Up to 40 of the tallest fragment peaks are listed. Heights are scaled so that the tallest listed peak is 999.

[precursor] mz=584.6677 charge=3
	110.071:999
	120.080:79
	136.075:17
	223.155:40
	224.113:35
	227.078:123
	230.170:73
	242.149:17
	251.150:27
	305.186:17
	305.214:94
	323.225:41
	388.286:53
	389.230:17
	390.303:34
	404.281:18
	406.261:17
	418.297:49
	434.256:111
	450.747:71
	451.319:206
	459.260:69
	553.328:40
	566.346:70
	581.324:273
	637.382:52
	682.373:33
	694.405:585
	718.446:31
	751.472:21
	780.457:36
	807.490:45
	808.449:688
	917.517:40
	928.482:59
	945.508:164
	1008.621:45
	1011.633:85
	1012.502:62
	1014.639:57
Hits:
* (+304.21)-EFINHIGADK(+304.21) (99%)
Precursor mass error: -2.9 ppm
Backbone bonds with an ion: 8 of 9
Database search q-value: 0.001
Order not shown by the fragments: I6-G7
Assignments: 110.071 -> immonium H | 120.080 -> immonium F | 223.155 -> internal-HI-CO | 242.149 -> internal-IGA | 251.150 -> internal-HI | 305.214 -> cleaved tag | 406.261 -> a1+ | 434.256 -> b1+ | 451.319 -> y1+ | 553.328 -> a2+ | 566.346 -> y2+ | 581.324 -> b2+ | 637.382 -> y3+ | 694.405 -> b3+ | 780.457 -> a4+ | 807.490 -> y5+ | 808.449 -> b4+ | 917.517 -> a5+ | 928.482 -> b5-NH3+ | 945.508 -> b5+

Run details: The protease here was trypsin. The instrument in this experiment was Orbitrap Exploris 480. Fragment peaks have been charge-reduced to 1+ wherever their charge could be determined.